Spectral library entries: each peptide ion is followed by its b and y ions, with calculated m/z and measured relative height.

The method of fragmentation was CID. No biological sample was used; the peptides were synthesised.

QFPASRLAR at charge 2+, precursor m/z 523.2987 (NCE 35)
175.12[10] [y1]
258.17[15] [y4++]
276.13[10] [b2]
359.24[5] [y3]
385.74[40] [y7++]
436.24[5] [b8++]
459.27[15] [y8++]
515.34[100] [y4]
770.46[30] [y7]
871.48[20] [b8]
917.53[5] [y8]

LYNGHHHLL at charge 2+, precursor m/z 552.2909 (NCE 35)
245.19[3] [y2]
277.15[3] [b2]
328.68[2] [y5++]
382.24[8] [y3]
391.20[3] [b3]
414.22[17] [y7++]
430.20[20] [b7++]
486.74[100] [b8++]
495.75[32] [y8++]
519.30[15] [y4]
585.28[10] [b5]
656.36[5] [y5]
713.38[10] [y6]
722.34[8] [b6]
827.43[12] [y7]
859.40[14] [b7]

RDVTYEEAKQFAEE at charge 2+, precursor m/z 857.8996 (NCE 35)
272.14[5] [b2]
277.10[2] [y2]
348.14[6] [y3]
371.20[6] [b3]
472.25[12] [b4]
476.22[8] [y8++]
482.72[2] [b8++]
495.21[9] [y4]
540.75[2] [y9++]
546.77[9] [b9++]
610.80[26] [b10++]
622.28[2] [y10++]
623.27[23] [y5]
635.31[32] [b5]
672.80[6] [y11++]
684.33[39] [b11++]
719.85[15] [b12++]
722.34[24] [y12++]
751.36[22] [y6]
764.36[62] [b6]
779.85[2] [y13++]
784.37[62] [b13++]
822.40[39] [y7]
893.40[92] [b7]
951.44[12] [y8]
964.44[99] [b8]
1080.48[6] [y9]
1092.53[100] [b9]
1220.59[36] [b10]
1243.55[4] [y10]
1344.60[3] [y11]
1367.66[6] [b11]
1438.70[4] [b12]
1443.66[7] [y12]

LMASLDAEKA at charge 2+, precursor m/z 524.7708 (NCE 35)
218.15[19] [y2]
347.19[9] [y3]
402.71[4] [y8++]
403.20[45] [b4]
418.23[30] [y4]
468.23[6] [y9++]
480.25[79] [b9++]
516.29[77] [b5]
533.26[49] [y5]
631.31[21] [b6]
646.34[100] [y6]
702.35[11] [b7]
831.39[96] [b8]
959.49[2] [b9]

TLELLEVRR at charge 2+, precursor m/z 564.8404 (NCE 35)
175.12[36] [y1]
215.14[33] [b2]
331.22[5] [y2]
336.71[6] [y5++]
344.18[35] [b3]
393.25[100] [y6++]
430.29[53] [y3]
457.27[42] [b4]
477.78[2] [b8++]
514.32[17] [y8++]
559.33[6] [y4]
570.35[3] [b5]
672.42[21] [y5]
699.39[8] [b6]
785.50[9] [y6]
798.46[2] [b7]
914.54[9] [y7]
954.56[56] [b8]

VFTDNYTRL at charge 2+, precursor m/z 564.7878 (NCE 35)
247.14[29] [b2]
288.20[9] [y2]
348.19[7] [b3]
389.25[19] [y3]
441.72[18] [y7++]
463.22[7] [b4]
499.24[36] [b8++]
515.25[16] [y8++]
552.31[11] [y4]
577.26[2] [b5]
666.36[14] [y5]
740.33[5] [b6]
781.38[18] [y6]
841.37[2] [b7]
882.43[100] [y7]
997.47[2] [b8]
1029.50[3] [y8]

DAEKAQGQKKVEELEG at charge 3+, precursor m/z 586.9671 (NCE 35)
187.07[11] [b2]
205.08[2] [y2]
316.11[2] [b3]
318.17[1] [y3]
414.70[2] [b8++]
444.21[1] [b4]
466.26[2] [y8++]
515.25[3] [b5]
530.29[1] [y9++]
542.79[5] [b10++]
558.80[1] [y10++]
592.33[3] [b11++]
643.30[6] [b6]
656.85[16] [b12++]
658.35[7] [y12++]
700.33[2] [b7]
721.37[24] [b13++]
722.39[16] [y13++]
777.91[100] [b14++]
786.92[11] [y14++]
803.41[2] [y7]
828.38[2] [b8]
842.43[9] [b15++]
956.48[1] [b9]

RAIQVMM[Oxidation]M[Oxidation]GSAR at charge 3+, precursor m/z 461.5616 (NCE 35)
171.12[5] [b3++]
175.12[5] [y1]
228.15[3] [b2]
235.15[25] [b4++]
246.16[8] [y2]
269.13[9] [y5++]
284.68[16] [b5++]
333.19[17] [y3]
341.23[14] [b3]
342.64[58] [y6++]
350.20[39] [b6++]
390.21[39] [y4]
408.16[58] [y7++]
423.72[61] [b7++]
469.29[38] [b4]
497.24[39] [b8++]
521.73[6] [y9++]
525.75[12] [b9++]
537.24[58] [y5]
568.36[100] [b5]
569.26[42] [b10++]
578.27[4] [y10++]
604.78[8] [b11++]
684.28[84] [y6]
699.40[27] [b6]
815.32[25] [y7]
846.43[5] [b7]
914.39[3] [y8]

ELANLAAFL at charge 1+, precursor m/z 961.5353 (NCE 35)
314.17[3] [b3]
421.24[4] [y4]
428.21[3] [b4]
534.33[6] [y5]
541.30[13] [b5]
612.34[31] [b6]
648.37[29] [y6]
683.37[50] [b7]
719.41[7] [y7]
830.44[100] [b8]

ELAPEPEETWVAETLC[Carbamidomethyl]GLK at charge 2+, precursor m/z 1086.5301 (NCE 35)
477.25[2] [y4]
540.27[2] [b5]
590.33[1] [y5]
691.38[5] [y6]
816.90[24] [y14++]
820.42[6] [y7]
891.46[15] [y8]
895.40[1] [b8]
929.95[100] [y16++]
965.47[34] [y17++]
990.53[8] [y9]
996.45[2] [b9]
1022.01[2] [y18++]
1176.61[7] [y10]
1182.53[1] [b10]
1277.66[8] [y11]
1281.60[3] [b11]
1406.70[5] [y12]
1632.79[20] [y14]
1858.89[3] [y16]